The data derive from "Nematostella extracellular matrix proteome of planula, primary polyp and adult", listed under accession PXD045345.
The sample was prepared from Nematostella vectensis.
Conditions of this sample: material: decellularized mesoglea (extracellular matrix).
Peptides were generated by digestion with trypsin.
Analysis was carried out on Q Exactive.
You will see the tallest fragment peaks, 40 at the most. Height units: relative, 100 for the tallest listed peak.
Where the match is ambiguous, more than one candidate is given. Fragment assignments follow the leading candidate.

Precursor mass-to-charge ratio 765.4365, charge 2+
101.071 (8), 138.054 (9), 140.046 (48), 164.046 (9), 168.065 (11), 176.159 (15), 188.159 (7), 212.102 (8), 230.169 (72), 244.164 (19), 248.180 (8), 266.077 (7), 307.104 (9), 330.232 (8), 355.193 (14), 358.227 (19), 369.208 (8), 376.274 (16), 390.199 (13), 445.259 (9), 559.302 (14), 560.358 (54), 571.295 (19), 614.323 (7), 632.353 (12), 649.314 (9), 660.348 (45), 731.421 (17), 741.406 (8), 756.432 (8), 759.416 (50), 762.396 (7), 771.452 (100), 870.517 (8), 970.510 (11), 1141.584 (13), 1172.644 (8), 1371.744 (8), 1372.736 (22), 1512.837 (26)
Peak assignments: 101.071 -> imm. Q; 212.102 -> int PN; 230.169 -> tag ion; 330.232 -> a(1); 358.227 -> b(1); 376.274 -> y(1); 445.259 -> b(2); 559.302 -> b(3); 560.358 -> y(3); 632.353 -> a(4); 660.348 -> b(4); 731.421 -> a(5); 741.406 -> b(5)-H2O; 756.432 -> p-H2O²⁺; 759.416 -> b(5); 771.452 -> y(5); 870.517 -> y(6); 970.510 -> b(7); 1172.644 -> y(9)
Assignment: (+229.16)-QSNTVPNPSK(+229.16), very high
Mods: a TMT 6/10/11-plex tag on the N-terminus and a TMT 6/10/11-plex tag on K10
Elemental formula: C60[13C]8H114N16[15N]2O21
Calculated monoisotopic mass: 1528.8615 Da
Mass error: -2.0 ppm
Intensity explained: 62%
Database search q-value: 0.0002
From protein: Uncharacterized protein (NEMVEDRAFT_v1g241132, A7RW91)
Species: Nematostella vectensis
Order taken from the database: P6-N7, P8-S9